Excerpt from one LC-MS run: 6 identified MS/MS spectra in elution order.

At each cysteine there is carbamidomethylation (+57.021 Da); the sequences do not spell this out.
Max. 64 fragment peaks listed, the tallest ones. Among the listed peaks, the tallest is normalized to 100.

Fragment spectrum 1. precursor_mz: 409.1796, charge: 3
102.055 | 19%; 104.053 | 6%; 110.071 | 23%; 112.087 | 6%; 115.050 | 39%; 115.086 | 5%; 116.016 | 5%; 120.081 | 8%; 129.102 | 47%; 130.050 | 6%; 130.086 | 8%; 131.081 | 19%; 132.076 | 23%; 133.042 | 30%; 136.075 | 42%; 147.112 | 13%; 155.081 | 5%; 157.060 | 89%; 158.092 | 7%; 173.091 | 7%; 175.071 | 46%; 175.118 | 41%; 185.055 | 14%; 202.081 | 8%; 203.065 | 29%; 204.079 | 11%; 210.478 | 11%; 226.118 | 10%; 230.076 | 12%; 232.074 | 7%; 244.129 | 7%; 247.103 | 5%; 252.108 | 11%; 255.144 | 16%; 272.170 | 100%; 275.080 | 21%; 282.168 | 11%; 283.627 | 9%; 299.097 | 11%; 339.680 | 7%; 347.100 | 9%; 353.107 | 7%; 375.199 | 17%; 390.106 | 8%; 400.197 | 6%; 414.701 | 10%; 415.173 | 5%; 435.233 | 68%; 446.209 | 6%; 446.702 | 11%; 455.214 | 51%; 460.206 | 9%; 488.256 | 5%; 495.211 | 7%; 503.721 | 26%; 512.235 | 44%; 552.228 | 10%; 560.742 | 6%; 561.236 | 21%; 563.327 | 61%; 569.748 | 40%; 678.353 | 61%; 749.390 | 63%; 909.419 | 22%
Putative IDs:
* SDNCADKYPR [0.99]
Theoretical neutral mass: 1224.5193 Da; Error: -1.9 ppm; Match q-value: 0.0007; From protein: Uncharacterized protein LOC116306328 (LOC116306328, A0A6P8IYH9); Location: 25-34; Order taken from the database: none
Fragment matches:
102.055 | 19% [?]; 104.053 | 6% [?]; 110.071 | 23% [?]; 112.087 | 6% [Imm-R-NH3]; 115.050 | 39% [?]; 115.086 | 5% [?]; 116.016 | 5% [?]; 120.081 | 8% [?]; 129.102 | 47% [?]; 130.050 | 6% [?]; 130.086 | 8% [?]; 131.081 | 19% [?]; 132.076 | 23% [?]; 133.042 | 30% [Imm-C(cam)]; 136.075 | 42% [Imm-Y]; 147.112 | 13% [?]; 155.081 | 5% [?]; 157.060 | 89% [?]; 158.092 | 7% [y1-NH3]; 173.091 | 7% [?]; 175.071 | 46% [a2]; 175.118 | 41% [y1]; 185.055 | 14% [b2-H2O]; 202.081 | 8% [int. DN-CO]; 203.065 | 29% [b2]; 204.079 | 11% [int. CA-CO]; 210.478 | 11% [?]; 226.118 | 10% [?]; 230.076 | 12% [int. DN]; 232.074 | 7% [int. CA]; 244.129 | 7% [int. DK]; 247.103 | 5% [?]; 252.108 | 11% [?]; 255.144 | 16% [y2-NH3]; 272.170 | 100% [y2]; 275.080 | 21% [int. NC]; 282.168 | 11% [y4²⁺]; 283.627 | 9% [?]; 299.097 | 11% [b3-H2O]; 339.680 | 7% [y5²⁺]; 347.100 | 9% [int. CAD]; 353.107 | 7% [?]; 375.199 | 17% [y6²⁺]; 390.106 | 8% [int. DNC]; 400.197 | 6% [?]; 414.701 | 10% [?]; 415.173 | 5% [?]; 435.233 | 68% [y3]; 446.209 | 6% [y7-H2O²⁺]; 446.702 | 11% [y7-NH3²⁺]; 455.214 | 51% [y7²⁺]; 460.206 | 9% [?]; 488.256 | 5% [?]; 495.211 | 7% [?]; 503.721 | 26% [y8-NH3²⁺]; 512.235 | 44% [y8²⁺]; 552.228 | 10% [?]; 560.742 | 6% [y9-H2O²⁺]; 561.236 | 21% [y9-NH3²⁺]; 563.327 | 61% [y4]; 569.748 | 40% [y9²⁺]; 678.353 | 61% [y5]; 749.390 | 63% [y6]; 909.419 | 22% [y7]

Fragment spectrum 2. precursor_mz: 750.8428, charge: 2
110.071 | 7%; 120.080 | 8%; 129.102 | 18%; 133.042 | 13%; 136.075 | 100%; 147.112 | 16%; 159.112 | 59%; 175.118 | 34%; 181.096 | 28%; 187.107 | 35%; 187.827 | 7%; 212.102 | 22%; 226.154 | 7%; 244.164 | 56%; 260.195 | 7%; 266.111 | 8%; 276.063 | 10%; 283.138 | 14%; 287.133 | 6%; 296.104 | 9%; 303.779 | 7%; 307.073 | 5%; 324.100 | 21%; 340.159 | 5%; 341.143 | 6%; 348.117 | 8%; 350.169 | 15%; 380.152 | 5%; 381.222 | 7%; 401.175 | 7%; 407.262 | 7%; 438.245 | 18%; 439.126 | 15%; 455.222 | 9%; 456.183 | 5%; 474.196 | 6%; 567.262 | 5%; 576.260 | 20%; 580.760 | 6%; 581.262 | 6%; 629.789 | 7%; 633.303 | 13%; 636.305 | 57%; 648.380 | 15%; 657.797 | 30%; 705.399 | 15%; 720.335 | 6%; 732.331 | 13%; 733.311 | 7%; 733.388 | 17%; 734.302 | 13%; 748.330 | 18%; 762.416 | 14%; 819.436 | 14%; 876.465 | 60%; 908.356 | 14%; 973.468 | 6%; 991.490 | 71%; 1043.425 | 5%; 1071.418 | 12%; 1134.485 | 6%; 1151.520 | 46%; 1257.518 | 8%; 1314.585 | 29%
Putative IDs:
* SVYCDGGGGPLGHPK [0.90]
Theoretical neutral mass: 1499.6827 Da; Error: -7.8 ppm; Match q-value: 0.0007; From protein: NADH dehydrogenase [ubiquinone] iron-sulfur protein 6, mitochondrial (LOC116296604, A0A6P8I700); Location: 81-95; Order taken from the database: S1-V2, P10-L11
Fragment matches:
110.071 | 7% [Imm-H]; 120.080 | 8% [?]; 129.102 | 18% [y1-H2O]; 133.042 | 13% [Imm-C(cam)]; 136.075 | 100% [Imm-Y]; 147.112 | 16% [y1]; 159.112 | 59% [a2]; 175.118 | 34% [?]; 181.096 | 28% [?]; 187.107 | 35% [b2]; 187.827 | 7% [?]; 212.102 | 22% [int. GGP]; 226.154 | 7% [y2-H2O]; 244.164 | 56% [y2]; 260.195 | 7% [?]; 266.111 | 8% [?]; 276.063 | 10% [int. CD]; 283.138 | 14% [?]; 287.133 | 6% [?]; 296.104 | 9% [int. YC-CO]; 303.779 | 7% [?]; 307.073 | 5% [?]; 324.100 | 21% [int. YC]; 340.159 | 5% [?]; 341.143 | 6% [?]; 348.117 | 8% [?]; 350.169 | 15% [b3]; 380.152 | 5% [?]; 381.222 | 7% [y3]; 401.175 | 7% [?]; 407.262 | 7% [?]; 438.245 | 18% [y4]; 439.126 | 15% [int. YCD]; 455.222 | 9% [?]; 456.183 | 5% [?]; 474.196 | 6% [?]; 567.262 | 5% [y12-H2O²⁺]; 576.260 | 20% [y12²⁺]; 580.760 | 6% [?]; 581.262 | 6% [?]; 629.789 | 7% [?]; 633.303 | 13% [?]; 636.305 | 57% [?]; 648.380 | 15% [y6]; 657.797 | 30% [y13²⁺]; 705.399 | 15% [y7]; 720.335 | 6% [?]; 732.331 | 13% [?]; 733.311 | 7% [?]; 733.388 | 17% [?]; 734.302 | 13% [?]; 748.330 | 18% [?]; 762.416 | 14% [y8]; 819.436 | 14% [y9]; 876.465 | 60% [y10]; 908.356 | 14% [?]; 973.468 | 6% [?]; 991.490 | 71% [y11]; 1043.425 | 5% [?]; 1071.418 | 12% [?]; 1134.485 | 6% [y12-NH3]; 1151.520 | 46% [y12]; 1257.518 | 8% [b13]; 1314.585 | 29% [y13]

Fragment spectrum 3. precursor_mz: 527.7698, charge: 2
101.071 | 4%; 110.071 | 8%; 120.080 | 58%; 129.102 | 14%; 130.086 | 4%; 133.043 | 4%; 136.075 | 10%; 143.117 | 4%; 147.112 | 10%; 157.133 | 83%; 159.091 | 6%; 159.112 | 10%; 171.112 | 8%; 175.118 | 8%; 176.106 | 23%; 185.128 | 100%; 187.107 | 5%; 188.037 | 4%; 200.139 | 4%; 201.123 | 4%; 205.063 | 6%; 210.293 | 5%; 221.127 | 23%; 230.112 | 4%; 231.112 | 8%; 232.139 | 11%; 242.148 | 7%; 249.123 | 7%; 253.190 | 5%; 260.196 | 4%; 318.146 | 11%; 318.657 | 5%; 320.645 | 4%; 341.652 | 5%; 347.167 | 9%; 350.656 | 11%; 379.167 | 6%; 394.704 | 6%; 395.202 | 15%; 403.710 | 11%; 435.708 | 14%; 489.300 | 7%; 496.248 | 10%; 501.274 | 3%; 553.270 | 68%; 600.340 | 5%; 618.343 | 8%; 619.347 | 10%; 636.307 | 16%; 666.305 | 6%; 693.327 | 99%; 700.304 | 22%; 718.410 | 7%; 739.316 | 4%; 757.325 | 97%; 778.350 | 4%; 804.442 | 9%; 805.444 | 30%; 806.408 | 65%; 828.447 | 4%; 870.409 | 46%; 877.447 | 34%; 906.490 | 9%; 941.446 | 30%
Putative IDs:
* IALGM[+15.9949]GTYGR [0.99]
Theoretical neutral mass: 1053.5277 Da; Error: -2.5 ppm; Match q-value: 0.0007; Order taken from the database: none
Fragment matches:
101.071 | 4% [?]; 110.071 | 8% [?]; 120.080 | 58% [?]; 129.102 | 14% [?]; 130.086 | 4% [?]; 133.043 | 4% [?]; 136.075 | 10% [Imm-Y]; 143.117 | 4% [int. LG-CO]; 147.112 | 10% [?]; 157.133 | 83% [a2]; 159.091 | 6% [?]; 159.112 | 10% [?]; 171.112 | 8% [int. LG]; 175.118 | 8% [y1]; 176.106 | 23% [?]; 185.128 | 100% [b2]; 187.107 | 5% [?]; 188.037 | 4% [?]; 200.139 | 4% [?]; 201.123 | 4% [?]; 205.063 | 6% [int. GM[+15.9949]]; 210.293 | 5% [?]; 221.127 | 23% [?]; 230.112 | 4% [?]; 231.112 | 8% [?]; 232.139 | 11% [y2]; 242.148 | 7% [int. ALG]; 249.123 | 7% [?]; 253.190 | 5% [?]; 260.196 | 4% [?]; 318.146 | 11% [int. LGM[+15.9949]]; 318.657 | 5% [y6-CH4SO²⁺]; 320.645 | 4% [?]; 341.652 | 5% [y6-H2O²⁺]; 347.167 | 9% [y7-CH4SO²⁺]; 350.656 | 11% [y6²⁺]; 379.167 | 6% [y7²⁺]; 394.704 | 6% [?]; 395.202 | 15% [y3]; 403.710 | 11% [y8-CH4SO²⁺]; 435.708 | 14% [y8²⁺]; 489.300 | 7% [?]; 496.248 | 10% [y4]; 501.274 | 3% [?]; 553.270 | 68% [y5]; 600.340 | 5% [?]; 618.343 | 8% [?]; 619.347 | 10% [?]; 636.307 | 16% [y6-CH4SO]; 666.305 | 6% [?]; 693.327 | 99% [y7-CH4SO]; 700.304 | 22% [y6]; 718.410 | 7% [?]; 739.316 | 4% [y7-H2O]; 757.325 | 97% [y7]; 778.350 | 4% [?]; 804.442 | 9% [?]; 805.444 | 30% [?]; 806.408 | 65% [y8-CH4SO]; 828.447 | 4% [?]; 870.409 | 46% [y8]; 877.447 | 34% [y9-CH4SO]; 906.490 | 9% [?]; 941.446 | 30% [y9]

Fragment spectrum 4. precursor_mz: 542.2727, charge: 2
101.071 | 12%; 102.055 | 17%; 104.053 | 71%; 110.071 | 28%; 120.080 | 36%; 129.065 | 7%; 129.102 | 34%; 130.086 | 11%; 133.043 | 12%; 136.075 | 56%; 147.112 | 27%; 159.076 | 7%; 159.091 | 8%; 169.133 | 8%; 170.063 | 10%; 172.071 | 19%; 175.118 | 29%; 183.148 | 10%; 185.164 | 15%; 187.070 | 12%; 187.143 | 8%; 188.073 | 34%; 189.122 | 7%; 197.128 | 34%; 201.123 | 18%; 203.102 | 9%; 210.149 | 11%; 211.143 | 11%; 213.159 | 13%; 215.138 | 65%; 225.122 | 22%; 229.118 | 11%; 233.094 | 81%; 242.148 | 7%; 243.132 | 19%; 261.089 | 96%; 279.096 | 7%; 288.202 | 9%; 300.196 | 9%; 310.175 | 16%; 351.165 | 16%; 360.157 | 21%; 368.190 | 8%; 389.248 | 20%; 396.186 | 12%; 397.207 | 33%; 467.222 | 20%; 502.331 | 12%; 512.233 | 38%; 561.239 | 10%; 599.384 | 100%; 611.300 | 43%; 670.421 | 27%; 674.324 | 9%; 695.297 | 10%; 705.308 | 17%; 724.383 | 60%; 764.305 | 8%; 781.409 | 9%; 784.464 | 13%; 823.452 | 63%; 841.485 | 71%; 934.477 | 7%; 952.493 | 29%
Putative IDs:
* MEVLVDSYK [0.99]
Theoretical neutral mass: 1082.5318 Da; Error: -0.9 ppm; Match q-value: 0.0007; From protein: non-specific serine/threonine protein kinase (LOC116292725, A0A6P8HHR5); Location: 300-308; Order taken from the database: none
Fragment matches:
101.071 | 12% [?]; 102.055 | 17% [Imm-E]; 104.053 | 71% [Imm-M]; 110.071 | 28% [?]; 120.080 | 36% [?]; 129.065 | 7% [?]; 129.102 | 34% [y1-H2O]; 130.086 | 11% [y1-NH3]; 133.043 | 12% [?]; 136.075 | 56% [Imm-Y]; 147.112 | 27% [y1]; 159.076 | 7% [?]; 159.091 | 8% [?]; 169.133 | 8% [?]; 170.063 | 10% [?]; 172.071 | 19% [?]; 175.118 | 29% [?]; 183.148 | 10% [?]; 185.164 | 15% [int. VL-CO]; 187.070 | 12% [?]; 187.143 | 8% [?]; 188.073 | 34% [?]; 189.122 | 7% [?]; 197.128 | 34% [?]; 201.123 | 18% [int. EV-CO]; 203.102 | 9% [?]; 210.149 | 11% [?]; 211.143 | 11% [?]; 213.159 | 13% [int. VL]; 215.138 | 65% [?]; 225.122 | 22% [?]; 229.118 | 11% [int. EV]; 233.094 | 81% [a2]; 242.148 | 7% [?]; 243.132 | 19% [?]; 261.089 | 96% [b2]; 279.096 | 7% [?]; 288.202 | 9% [?]; 300.196 | 9% [?]; 310.175 | 16% [y2]; 351.165 | 16% [?]; 360.157 | 21% [b3]; 368.190 | 8% [?]; 389.248 | 20% [?]; 396.186 | 12% [?]; 397.207 | 33% [y3]; 467.222 | 20% [?]; 502.331 | 12% [?]; 512.233 | 38% [y4]; 561.239 | 10% [?]; 599.384 | 100% [?]; 611.300 | 43% [y5]; 670.421 | 27% [?]; 674.324 | 9% [?]; 695.297 | 10% [?]; 705.308 | 17% [?]; 724.383 | 60% [y6]; 764.305 | 8% [?]; 781.409 | 9% [?]; 784.464 | 13% [?]; 823.452 | 63% [y7]; 841.485 | 71% [?]; 934.477 | 7% [y8-H2O]; 952.493 | 29% [y8]
Likely co-fragmented peptide: ELGNAPLTIR (2+), giving y1 175.118, b2 243.132, y2 288.202, y3 389.248, y4 502.331, y5 599.384, y6 670.421, y7 784.464, y8 841.485

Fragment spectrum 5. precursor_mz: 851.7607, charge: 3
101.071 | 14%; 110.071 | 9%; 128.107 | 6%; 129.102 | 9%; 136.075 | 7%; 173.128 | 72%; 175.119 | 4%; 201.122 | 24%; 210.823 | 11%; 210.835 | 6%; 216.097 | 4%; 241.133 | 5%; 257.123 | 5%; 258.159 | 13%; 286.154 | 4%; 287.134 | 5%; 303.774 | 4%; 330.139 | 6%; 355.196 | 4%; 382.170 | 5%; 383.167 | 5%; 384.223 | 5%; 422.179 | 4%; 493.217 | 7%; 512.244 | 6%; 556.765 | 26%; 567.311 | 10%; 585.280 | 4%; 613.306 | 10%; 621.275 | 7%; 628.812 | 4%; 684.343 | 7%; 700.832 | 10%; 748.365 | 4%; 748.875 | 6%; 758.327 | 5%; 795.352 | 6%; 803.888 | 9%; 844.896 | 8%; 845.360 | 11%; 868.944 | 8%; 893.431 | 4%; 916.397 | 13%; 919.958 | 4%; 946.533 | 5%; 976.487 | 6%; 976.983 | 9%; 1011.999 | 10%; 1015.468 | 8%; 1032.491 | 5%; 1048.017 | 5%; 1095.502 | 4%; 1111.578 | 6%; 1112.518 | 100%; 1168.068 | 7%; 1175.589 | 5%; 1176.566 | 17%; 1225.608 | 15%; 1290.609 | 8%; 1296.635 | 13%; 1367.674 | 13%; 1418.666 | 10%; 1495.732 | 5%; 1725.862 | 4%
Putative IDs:
* TVGGGSAANTLQQAALPVASHQACSR as its M+1 isotope [0.90]
Theoretical neutral mass: 2551.2561 Da; Order taken from the database: T1-V2, G3-A7, N9-T10, L11-Q12, C24-S25
Fragment matches:
101.071 | 14% [Imm-Q]; 110.071 | 9% [Imm-H]; 128.107 | 6% [?]; 129.102 | 9% [?]; 136.075 | 7% [?]; 173.128 | 72% [a2]; 175.119 | 4% [y1]; 201.122 | 24% [b2]; 210.823 | 11% [?]; 210.835 | 6% [?]; 216.097 | 4% [int. NT]; 241.133 | 5% [?]; 257.123 | 5% [int. QQ]; 258.159 | 13% [?]; 286.154 | 4% [?]; 287.134 | 5% [int. ANT]; 303.774 | 4% [?]; 330.139 | 6% [?]; 355.196 | 4% [int. PVAS]; 382.170 | 5% [?]; 383.167 | 5% [?]; 384.223 | 5% [int. QAAL]; 422.179 | 4% [y3]; 493.217 | 7% [y4]; 512.244 | 6% [b7-H2O]; 556.765 | 26% [y10²⁺]; 567.311 | 10% [?]; 585.280 | 4% [?]; 613.306 | 10% [y11²⁺]; 621.275 | 7% [y5]; 628.812 | 4% [?]; 684.343 | 7% [y13²⁺]; 700.832 | 10% [?]; 748.365 | 4% [y14²⁺]; 748.875 | 6% [?]; 758.327 | 5% [y6]; 795.352 | 6% [?]; 803.888 | 9% [y15-NH3²⁺]; 844.896 | 8% [?]; 845.360 | 11% [y7]; 868.944 | 8% [y16²⁺]; 893.431 | 4% [?]; 916.397 | 13% [y8]; 919.958 | 4% [?]; 946.533 | 5% [?]; 976.487 | 6% [y18²⁺]; 976.983 | 9% [y18²⁺ isotope]; 1011.999 | 10% [y19²⁺]; 1015.468 | 8% [y9]; 1032.491 | 5% [?]; 1048.017 | 5% [?]; 1095.502 | 4% [y10-NH3]; 1111.578 | 6% [?]; 1112.518 | 100% [y10]; 1168.068 | 7% [y24-NH3²⁺]; 1175.589 | 5% [?]; 1176.566 | 17% [y24²⁺]; 1225.608 | 15% [y11]; 1290.609 | 8% [?]; 1296.635 | 13% [y12]; 1367.674 | 13% [y13]; 1418.666 | 10% [?]; 1495.732 | 5% [y14]; 1725.862 | 4% [?]

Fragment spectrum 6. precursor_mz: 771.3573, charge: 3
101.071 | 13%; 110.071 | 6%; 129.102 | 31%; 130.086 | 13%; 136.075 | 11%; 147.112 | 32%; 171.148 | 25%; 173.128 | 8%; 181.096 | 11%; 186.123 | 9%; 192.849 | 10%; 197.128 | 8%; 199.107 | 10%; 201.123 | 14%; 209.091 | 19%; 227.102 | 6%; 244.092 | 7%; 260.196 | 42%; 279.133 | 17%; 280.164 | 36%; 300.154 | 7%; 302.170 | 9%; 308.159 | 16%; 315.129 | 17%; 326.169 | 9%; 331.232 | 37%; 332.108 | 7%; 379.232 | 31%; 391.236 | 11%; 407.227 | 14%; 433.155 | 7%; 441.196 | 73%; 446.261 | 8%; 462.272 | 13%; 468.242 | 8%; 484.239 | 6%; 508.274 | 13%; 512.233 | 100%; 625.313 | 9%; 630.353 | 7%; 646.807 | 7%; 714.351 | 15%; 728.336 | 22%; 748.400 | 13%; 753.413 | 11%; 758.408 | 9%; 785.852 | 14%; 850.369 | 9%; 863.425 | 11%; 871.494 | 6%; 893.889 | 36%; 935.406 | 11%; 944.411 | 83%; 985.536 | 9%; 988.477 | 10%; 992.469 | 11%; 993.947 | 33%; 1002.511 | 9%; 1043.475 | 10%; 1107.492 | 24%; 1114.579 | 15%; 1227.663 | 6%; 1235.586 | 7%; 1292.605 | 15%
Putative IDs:
* EPVVTSEDYGKDEDSAQAMLK [0.99]
Theoretical neutral mass: 2311.0526 Da; Error: -1.1 ppm; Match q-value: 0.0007; From protein: Spectrin alpha chain, non-erythrocytic 1-like (LOC116308157, A0A6P8J9G7); Location: 913-933; Order taken from the database: E1-P2, S15-Q17
Fragment matches:
101.071 | 13% [Imm-Q]; 110.071 | 6% [?]; 129.102 | 31% [y1-H2O]; 130.086 | 13% [y1-NH3]; 136.075 | 11% [Imm-Y]; 147.112 | 32% [y1]; 171.148 | 25% [?]; 173.128 | 8% [int. VT-CO]; 181.096 | 11% [?]; 186.123 | 9% [int. GK]; 192.849 | 10% [?]; 197.128 | 8% [int. PV]; 199.107 | 10% [a2]; 201.123 | 14% [int. VT]; 209.091 | 19% [b2-H2O]; 227.102 | 6% [b2]; 244.092 | 7% [?]; 260.196 | 42% [y2]; 279.133 | 17% [?]; 280.164 | 36% [?]; 300.154 | 7% [?]; 302.170 | 9% [?]; 308.159 | 16% [b3-H2O]; 315.129 | 17% [?]; 326.169 | 9% [b3]; 331.232 | 37% [?]; 332.108 | 7% [int. SED]; 379.232 | 31% [?]; 391.236 | 11% [y3]; 407.227 | 14% [b4-H2O]; 433.155 | 7% [int. TSED]; 441.196 | 73% [?]; 446.261 | 8% [?]; 462.272 | 13% [y4]; 468.242 | 8% [?]; 484.239 | 6% [?]; 508.274 | 13% [b5-H2O]; 512.233 | 100% [?]; 625.313 | 9% [?]; 630.353 | 7% [?]; 646.807 | 7% [y12²⁺]; 714.351 | 15% [?]; 728.336 | 22% [y13²⁺]; 748.400 | 13% [y7]; 753.413 | 11% [?]; 758.408 | 9% [?]; 785.852 | 14% [y14²⁺]; 850.369 | 9% [y15²⁺]; 863.425 | 11% [y8]; 871.494 | 6% [?]; 893.889 | 36% [y16²⁺]; 935.406 | 11% [y17-H2O²⁺]; 944.411 | 83% [y17²⁺]; 985.536 | 9% [?]; 988.477 | 10% [?]; 992.469 | 11% [y9]; 993.947 | 33% [y18²⁺]; 1002.511 | 9% [?]; 1043.475 | 10% [y19²⁺]; 1107.492 | 24% [y10]; 1114.579 | 15% [?]; 1227.663 | 6% [?]; 1235.586 | 7% [y11]; 1292.605 | 15% [y12]
Likely co-fragmented peptide: ADQLENLQNQLQK (2+), giving b3 315.129, y5 630.353, y6 758.408, y7 871.494, y8 985.536, y9 1114.579, y10 1227.663

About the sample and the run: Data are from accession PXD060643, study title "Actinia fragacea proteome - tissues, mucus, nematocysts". Species sampled: Actinia fragacea. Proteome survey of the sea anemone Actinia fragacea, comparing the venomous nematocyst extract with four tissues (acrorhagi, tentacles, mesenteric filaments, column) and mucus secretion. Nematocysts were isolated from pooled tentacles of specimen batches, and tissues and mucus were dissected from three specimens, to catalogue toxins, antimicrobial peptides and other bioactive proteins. Sample details: extract: SDT buffer protein extract, trypsin digest. For digestion, trypsin was used. Peptides were fragmented with HCD and the spectra were recorded on Q Exactive HF.